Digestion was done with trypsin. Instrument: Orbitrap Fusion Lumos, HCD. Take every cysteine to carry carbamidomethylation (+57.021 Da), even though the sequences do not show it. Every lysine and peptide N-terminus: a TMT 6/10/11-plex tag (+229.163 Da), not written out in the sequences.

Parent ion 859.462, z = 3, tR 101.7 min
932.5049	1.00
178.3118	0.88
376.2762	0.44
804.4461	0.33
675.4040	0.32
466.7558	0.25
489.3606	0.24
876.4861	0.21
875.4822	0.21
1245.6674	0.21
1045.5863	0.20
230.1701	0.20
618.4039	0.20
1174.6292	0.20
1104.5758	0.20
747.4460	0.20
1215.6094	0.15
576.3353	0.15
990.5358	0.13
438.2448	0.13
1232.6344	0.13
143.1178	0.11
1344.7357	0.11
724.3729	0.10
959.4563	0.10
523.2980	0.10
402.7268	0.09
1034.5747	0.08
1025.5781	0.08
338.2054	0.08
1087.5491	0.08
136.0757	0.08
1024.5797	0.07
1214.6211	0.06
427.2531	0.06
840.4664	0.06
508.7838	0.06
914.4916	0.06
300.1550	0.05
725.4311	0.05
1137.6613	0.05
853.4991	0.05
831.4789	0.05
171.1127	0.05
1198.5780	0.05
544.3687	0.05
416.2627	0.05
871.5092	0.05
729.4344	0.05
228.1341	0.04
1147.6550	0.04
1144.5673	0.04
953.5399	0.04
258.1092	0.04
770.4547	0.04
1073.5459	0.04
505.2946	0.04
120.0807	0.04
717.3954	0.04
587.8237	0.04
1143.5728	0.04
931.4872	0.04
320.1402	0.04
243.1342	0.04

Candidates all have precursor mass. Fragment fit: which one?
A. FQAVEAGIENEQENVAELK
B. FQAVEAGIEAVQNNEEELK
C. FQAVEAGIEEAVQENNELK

Which one? B, FQAVEAGIEAVQNNEEELK. Matches (b and y ions) = 11 for A, 18 for B and 11 for C.

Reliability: high, 99%
Fragment matches:
* 376.2762 = y1
* 489.3606 = y2
* 618.4039 = y3
* 747.4460 = y4
* 876.4861 = y5
* 990.5358 = y6
* 1104.5758 = y7
* 1232.6344 = y8
* 505.2946 = b2
* 576.3353 = b3
* 675.4040 = b4
* 804.4461 = b5
* 875.4822 = b6
* 932.5049 = b7
* 1045.5863 = b8
* 1174.6292 = b9
* 1245.6674 = b10
* 1344.7357 = b11
* 729.4344 = y4-H2O
* 1087.5491 = y7-NH3
* 1214.6211 = y8-H2O
* 1215.6094 = y8-NH3
* 914.4916 = b7-H2O
* 143.1178 = int(AV-CO)
* 171.1127 = int(AV)
* 228.1341 = int(VQ)
* 243.1342 = int(IE)
* 258.1092 = int(EAG)
* 300.1550 = int(AVE)
* 120.0807 = imm F
* 230.1701 = intact tag